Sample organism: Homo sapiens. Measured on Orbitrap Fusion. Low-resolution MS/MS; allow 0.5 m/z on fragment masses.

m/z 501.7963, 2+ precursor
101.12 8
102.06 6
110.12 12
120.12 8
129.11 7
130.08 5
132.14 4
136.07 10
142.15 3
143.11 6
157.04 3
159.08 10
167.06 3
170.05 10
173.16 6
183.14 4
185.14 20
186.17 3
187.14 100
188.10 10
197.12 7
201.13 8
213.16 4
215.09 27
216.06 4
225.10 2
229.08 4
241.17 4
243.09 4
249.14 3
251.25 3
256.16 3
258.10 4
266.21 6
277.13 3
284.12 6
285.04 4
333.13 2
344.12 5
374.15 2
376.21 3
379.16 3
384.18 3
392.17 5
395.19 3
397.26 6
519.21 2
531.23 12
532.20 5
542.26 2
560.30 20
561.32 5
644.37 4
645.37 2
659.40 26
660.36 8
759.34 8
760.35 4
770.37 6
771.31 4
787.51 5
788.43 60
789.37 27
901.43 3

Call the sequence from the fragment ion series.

The precursor sits at m/z 501.7963 with charge 2+, so the neutral mass is 1001.578 Da.

The y ladder begins at 19.018 (water plus a proton) and is read from the C-terminus:
y? 185.14: +166.12 = a gap (residues unknown)
y? 284.12: +98.98 = V
y? 397.26: +113.14 = L/I
y? 560.30: +163.04 = Y
y? 659.40: +99.10 = V
y? 788.43: +129.03 = E
y? 901.43: +113.00 = L/I
Interval from the last y ion to the full peptide (MH+): 101.16 = T

Beginning at a proton (1.007), read the b ions from the N-terminus:
b2 215.09: +214.08 = maybe D + V, or L/I + T; order not shown
b3 344.12: +129.03 = E

Partial sequence: TLEVYLV[gap 166.12]. I and L are not distinguished.

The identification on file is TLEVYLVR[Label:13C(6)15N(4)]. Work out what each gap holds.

166.12: R[Label:13C(6)15N(4)], 166.109 by calculation
The whole peptide comes to 1001.579 Da, against 1001.578 measured.

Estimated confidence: almost certain, 99%
What each peak is: imm Y = 136.07, y1-H2O = 167.06, y1 = 185.14, a2 = 187.14, b2-H2O = 197.12, b2 = 215.09, y2-H2O = 266.21, y2 = 284.12, b3 = 344.12, y3 = 397.26, y4 = 560.30, y4+i = 561.32, y5 = 659.40, y5+i = 660.36, y6-H2O = 770.37, y6 = 788.43, y6+i = 789.37, y7 = 901.43